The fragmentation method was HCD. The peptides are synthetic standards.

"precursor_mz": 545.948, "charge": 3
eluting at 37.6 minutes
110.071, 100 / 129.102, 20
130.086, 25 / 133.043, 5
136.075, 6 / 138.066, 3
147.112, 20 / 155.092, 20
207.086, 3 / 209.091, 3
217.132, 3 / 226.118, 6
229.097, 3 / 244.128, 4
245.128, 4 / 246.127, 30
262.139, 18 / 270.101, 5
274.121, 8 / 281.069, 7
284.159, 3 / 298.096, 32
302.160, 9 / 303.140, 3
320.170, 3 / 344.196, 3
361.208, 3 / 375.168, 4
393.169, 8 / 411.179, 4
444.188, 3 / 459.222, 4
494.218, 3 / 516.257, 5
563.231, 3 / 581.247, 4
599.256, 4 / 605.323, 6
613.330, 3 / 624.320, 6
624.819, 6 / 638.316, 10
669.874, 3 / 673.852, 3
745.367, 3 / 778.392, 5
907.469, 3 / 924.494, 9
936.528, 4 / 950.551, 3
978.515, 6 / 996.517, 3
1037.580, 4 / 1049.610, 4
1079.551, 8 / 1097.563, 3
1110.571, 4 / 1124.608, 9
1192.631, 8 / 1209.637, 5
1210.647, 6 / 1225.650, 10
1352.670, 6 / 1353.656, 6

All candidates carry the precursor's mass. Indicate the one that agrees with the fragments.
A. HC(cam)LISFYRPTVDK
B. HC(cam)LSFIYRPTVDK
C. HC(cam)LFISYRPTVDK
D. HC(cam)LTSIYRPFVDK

D, which is HC(cam)LTSIYRPFVDK. Tally of matched b and y ions: 10 for A, 10 for B, 10 for C and 16 for D.

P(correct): 99%
What each peak is:
147.112  y1
262.139  y2
361.208  y3
605.323  y5
924.494  y7
1037.580  y8
1124.608  y9
1225.650  y10
613.330  y10²⁺
669.874  y11²⁺
298.096  b2
411.179  b3
599.256  b5
516.257  b8²⁺
638.316  b10²⁺
745.367  b12²⁺
129.102  y1-H2O
130.086  y1-NH3
244.128  y2-H2O
246.127  y4-NH3²⁺
907.469  y7-NH3
393.169  b3-H2O
494.218  b4-H2O
581.247  b5-H2O
270.101  a2
217.132  int(PF-CO)
245.128  int(PF)
274.121  int(C(cam)L)
320.170  int(YR)
344.196  int(PFV)
375.168  int(C(cam)LT)
459.222  int(PFVD)
110.071  immonium H
133.043  immonium C(cam)
136.075  immonium Y